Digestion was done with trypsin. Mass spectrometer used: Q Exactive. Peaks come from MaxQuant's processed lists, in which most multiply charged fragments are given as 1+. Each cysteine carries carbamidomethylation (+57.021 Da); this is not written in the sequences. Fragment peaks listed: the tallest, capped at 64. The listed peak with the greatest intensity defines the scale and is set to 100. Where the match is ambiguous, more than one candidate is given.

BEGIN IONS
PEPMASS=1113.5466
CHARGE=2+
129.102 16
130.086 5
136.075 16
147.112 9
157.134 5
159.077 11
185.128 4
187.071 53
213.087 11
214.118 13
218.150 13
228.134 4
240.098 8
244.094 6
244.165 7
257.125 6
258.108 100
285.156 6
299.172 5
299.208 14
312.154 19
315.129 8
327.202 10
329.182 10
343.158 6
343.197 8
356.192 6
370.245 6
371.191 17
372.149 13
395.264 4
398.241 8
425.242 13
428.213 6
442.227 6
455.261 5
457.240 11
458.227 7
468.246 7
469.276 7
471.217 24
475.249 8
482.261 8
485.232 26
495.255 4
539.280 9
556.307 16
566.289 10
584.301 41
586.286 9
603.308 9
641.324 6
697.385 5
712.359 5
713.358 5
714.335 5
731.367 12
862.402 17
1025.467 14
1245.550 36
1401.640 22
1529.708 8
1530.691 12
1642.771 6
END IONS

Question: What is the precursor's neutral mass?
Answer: Using (m/z − 1.00728) × 2, the mass is 2225.079 Da.

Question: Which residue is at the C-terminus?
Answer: Lysine, K.

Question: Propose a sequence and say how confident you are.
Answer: DAAIGGVLGAGVGYYMQQQEAK, 99%

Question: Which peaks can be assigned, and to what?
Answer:
258.108: b3+
187.071: b2+
584.301: b7+
1245.550: y10+
485.232: b6+
1401.640: y12+
371.191: b4+
862.402: y7+
136.075: imm Y
556.307: a7+
129.102: y1-H2O+
1025.467: y8+
218.150: y2+
214.118: int GGV
731.367: y6+
159.077: a2+
457.240: y4-H2O+
566.289: b7-H2O+
329.182: y3-H2O+
327.202: int IGGV
586.286: y5-NH3+
147.112: y1+
603.308: y5+
1529.708: y14+
475.249: y4+
343.197: a4+
240.098: b3-H2O+
458.227: y4-NH3+
428.213: b5+
1642.771: y15+
285.156: int GAGV
257.125: int QQ
130.086: y1-NH3+
299.172: int AIGG
714.335: y6-NH3+
157.134: int AI-CO
697.385: b8+
713.358: y6-H2O+
185.128: int AI
228.134: int IGG